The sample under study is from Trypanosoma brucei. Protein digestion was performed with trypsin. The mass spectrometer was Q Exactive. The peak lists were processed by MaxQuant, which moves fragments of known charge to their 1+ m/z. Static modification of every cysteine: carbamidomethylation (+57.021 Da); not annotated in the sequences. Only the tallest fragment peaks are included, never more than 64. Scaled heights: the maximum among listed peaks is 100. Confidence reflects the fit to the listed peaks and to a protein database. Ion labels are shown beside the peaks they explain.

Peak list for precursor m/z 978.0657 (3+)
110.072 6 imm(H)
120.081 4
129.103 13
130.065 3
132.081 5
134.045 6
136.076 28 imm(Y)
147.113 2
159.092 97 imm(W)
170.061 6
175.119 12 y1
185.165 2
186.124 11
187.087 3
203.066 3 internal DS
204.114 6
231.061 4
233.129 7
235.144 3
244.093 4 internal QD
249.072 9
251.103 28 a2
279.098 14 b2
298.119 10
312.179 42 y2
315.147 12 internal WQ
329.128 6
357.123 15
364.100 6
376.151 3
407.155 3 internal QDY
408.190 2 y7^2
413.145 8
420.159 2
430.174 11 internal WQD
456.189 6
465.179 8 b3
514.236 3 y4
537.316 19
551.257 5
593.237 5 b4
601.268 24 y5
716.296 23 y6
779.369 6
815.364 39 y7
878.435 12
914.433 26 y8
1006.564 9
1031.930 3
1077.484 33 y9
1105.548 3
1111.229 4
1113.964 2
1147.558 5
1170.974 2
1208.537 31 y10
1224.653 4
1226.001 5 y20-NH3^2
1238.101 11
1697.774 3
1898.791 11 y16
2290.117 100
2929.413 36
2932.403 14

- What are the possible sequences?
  {"DYWQDYYSNTDCIMYVVDSSDHR": 0.99}

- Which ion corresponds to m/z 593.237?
  m/z 593.237 = b4; the first 4 residues (DYWQ), charge 1+.

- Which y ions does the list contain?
  y1, y2, y4, y5, y6, y7, y8, y9, y10 and y16.

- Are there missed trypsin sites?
  Zero.